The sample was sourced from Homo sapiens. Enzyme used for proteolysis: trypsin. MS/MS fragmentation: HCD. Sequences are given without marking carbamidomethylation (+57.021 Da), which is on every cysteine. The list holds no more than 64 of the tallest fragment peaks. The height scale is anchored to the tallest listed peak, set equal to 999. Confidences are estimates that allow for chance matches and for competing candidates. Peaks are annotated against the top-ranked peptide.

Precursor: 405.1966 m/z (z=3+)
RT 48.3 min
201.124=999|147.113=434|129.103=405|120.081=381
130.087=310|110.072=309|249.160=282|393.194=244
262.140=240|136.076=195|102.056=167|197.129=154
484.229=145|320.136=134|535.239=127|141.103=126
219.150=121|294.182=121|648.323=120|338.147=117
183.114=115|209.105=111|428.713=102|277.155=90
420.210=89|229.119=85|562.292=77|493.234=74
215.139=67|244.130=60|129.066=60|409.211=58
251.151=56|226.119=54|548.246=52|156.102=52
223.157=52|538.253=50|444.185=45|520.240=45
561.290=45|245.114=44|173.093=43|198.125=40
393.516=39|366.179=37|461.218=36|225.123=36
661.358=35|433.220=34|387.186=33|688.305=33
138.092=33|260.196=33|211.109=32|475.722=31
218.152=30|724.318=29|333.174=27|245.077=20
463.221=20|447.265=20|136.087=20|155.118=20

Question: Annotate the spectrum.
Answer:
* 102.056 = immonium E
* 110.072 = immonium H
* 129.103 = y1-H2O
* 130.087 = y1-NH3
* 147.113 = y1
* 201.124 = a2
* 209.105 = int(AH)
* 211.109 = b2-H2O
* 223.157 = int(HI-CO)
* 229.119 = b2
* 244.130 = y2-H2O
* 245.114 = y2-NH3
* 251.151 = int(HI)
* 262.140 = y2
* 320.136 = int(EAH-H2O)
* 333.174 = y3
* 338.147 = int(EAH)
* 366.179 = int(HID)
* 387.186 = int(IDSA)
* 393.194 = y7 2+
* 420.210 = y4
* 428.713 = y8 2+
* 484.229 = y9-H2O 2+
* 493.234 = y9 2+
* 535.239 = y5
* 548.246 = b5-H2O
* 648.323 = y6

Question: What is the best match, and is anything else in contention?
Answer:
- DLEAHIDSAN[Deamidated]K (0.99)

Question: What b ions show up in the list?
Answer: b2.

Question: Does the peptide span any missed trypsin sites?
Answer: None present.

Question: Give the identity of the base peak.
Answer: That peak, m/z 201.124, is a2: the first 2 residues (DL), charge 1+, minus CO.